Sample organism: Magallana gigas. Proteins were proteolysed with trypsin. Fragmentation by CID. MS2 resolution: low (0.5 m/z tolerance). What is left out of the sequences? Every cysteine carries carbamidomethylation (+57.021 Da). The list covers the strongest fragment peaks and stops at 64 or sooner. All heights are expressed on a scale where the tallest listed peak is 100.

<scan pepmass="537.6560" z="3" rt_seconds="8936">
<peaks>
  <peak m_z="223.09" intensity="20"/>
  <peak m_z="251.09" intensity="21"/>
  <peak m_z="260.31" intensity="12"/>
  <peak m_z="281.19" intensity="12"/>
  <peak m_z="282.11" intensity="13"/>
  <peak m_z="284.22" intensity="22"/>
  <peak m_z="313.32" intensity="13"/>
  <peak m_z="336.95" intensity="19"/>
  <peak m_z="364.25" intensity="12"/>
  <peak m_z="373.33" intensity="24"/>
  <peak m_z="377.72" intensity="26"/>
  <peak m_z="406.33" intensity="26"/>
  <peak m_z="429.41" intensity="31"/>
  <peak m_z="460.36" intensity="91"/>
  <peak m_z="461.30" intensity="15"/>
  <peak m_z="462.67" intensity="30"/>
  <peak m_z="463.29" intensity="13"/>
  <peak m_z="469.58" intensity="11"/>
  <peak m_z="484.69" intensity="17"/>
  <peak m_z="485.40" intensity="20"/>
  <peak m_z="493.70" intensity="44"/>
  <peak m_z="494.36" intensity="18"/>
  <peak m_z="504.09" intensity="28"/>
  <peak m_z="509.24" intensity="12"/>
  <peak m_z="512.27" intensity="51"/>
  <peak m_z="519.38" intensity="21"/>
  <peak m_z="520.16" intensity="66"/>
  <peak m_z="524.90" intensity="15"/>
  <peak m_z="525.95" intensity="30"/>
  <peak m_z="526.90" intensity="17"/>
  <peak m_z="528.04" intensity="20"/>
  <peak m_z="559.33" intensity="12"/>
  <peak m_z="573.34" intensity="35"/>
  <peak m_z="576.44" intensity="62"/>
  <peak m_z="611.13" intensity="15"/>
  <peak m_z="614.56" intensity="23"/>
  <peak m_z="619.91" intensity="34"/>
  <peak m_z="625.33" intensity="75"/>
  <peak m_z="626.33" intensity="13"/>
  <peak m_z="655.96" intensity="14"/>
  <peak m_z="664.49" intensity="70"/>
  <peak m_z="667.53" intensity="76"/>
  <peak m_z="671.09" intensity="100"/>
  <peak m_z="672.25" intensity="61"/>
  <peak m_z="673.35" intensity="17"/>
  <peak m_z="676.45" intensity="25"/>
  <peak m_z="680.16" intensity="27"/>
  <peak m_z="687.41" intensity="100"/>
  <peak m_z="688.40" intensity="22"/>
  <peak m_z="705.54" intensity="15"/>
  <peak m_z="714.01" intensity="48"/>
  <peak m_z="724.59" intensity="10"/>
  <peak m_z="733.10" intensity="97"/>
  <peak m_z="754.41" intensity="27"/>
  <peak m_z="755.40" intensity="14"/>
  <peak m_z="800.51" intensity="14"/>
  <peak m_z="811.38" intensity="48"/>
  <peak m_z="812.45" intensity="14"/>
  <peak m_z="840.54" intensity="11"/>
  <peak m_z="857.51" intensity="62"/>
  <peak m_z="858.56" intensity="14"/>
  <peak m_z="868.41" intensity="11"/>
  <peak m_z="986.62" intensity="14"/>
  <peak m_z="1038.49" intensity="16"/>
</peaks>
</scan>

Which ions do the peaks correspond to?
260.31 is y2, 373.33 is y3, 460.36 is y4, 573.34 is y5, 687.41 is y6, 800.51 is y7, 857.51 is y8, 429.41 is y8++, 986.62 is y9, 493.70 is y9++, 664.49 is y12++, 714.01 is y13++, 284.22 is b3, 512.27 is b5, 625.33 is b6, 754.41 is b7, 377.72 is b7++, 811.38 is b8, 406.33 is b8++, 462.67 is b9++, 1038.49 is b10, 520.16 is b10++, 576.44 is b11++, 619.91 is b12++, 676.45 is b13++, 733.10 is b14++, 840.54 is y8-NH3, 667.53 is b13-H2O++, 461.30 is y4 M+1, 626.33 is b6 M+1, 688.40 is y6 M+1, 755.40 is b7 M+1, 812.45 is b8 M+1, 858.56 is y8 M+1

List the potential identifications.
IAVPMIEGLNLSLLK
Confidence: secure, 99%